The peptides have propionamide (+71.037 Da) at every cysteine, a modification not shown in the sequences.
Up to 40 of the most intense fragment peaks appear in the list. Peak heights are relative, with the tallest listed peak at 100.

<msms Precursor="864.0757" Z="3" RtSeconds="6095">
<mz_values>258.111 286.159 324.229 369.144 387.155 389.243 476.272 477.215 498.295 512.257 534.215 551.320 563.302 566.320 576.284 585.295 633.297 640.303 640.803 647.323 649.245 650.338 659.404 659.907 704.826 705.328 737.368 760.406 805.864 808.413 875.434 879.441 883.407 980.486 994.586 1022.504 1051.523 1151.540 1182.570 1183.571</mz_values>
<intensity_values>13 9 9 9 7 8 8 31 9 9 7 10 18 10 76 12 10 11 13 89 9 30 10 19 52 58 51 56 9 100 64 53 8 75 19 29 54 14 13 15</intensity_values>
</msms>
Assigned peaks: int(EQ) at 258.11 | a(2) at 286.16 | y(3) at 389.24 | y(4) at 476.27 | b(3) at 477.22 | y(5) at 563.30 | b(4) at 576.28 | b(5) at 647.32 | y(6) at 650.34 | y(7) at 737.37 | b(6) at 760.41 | y(8) at 808.41 | b(7) at 875.43 | y(9) at 879.44 | y(10) at 980.49 | b(8) at 1022.50 | y(11) at 1051.52 | b(9) at 1151.54 | y(12) at 1182.57 | y(12)+i at 1183.57
Peptide matches:
1. (+26)-LCYVALDFEQEMATAASSSSLEK, very likely
Monoisotopic mass: 2589.1979 Da | Precursor mass error: +2.9 ppm | Explained intensity: 73% | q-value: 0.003 | Residues whose order the peaks leave open: L1-Y3, Q10-E11, L21-K23

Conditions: Sample organism: Homo sapiens. The sample: material: cerebral cortex; clinical group: chronic traumatic encephalopathy; extract: sarkosyl-insoluble fraction. Proteins were digested with trypsin. The instrument in this experiment was timsTOF Pro.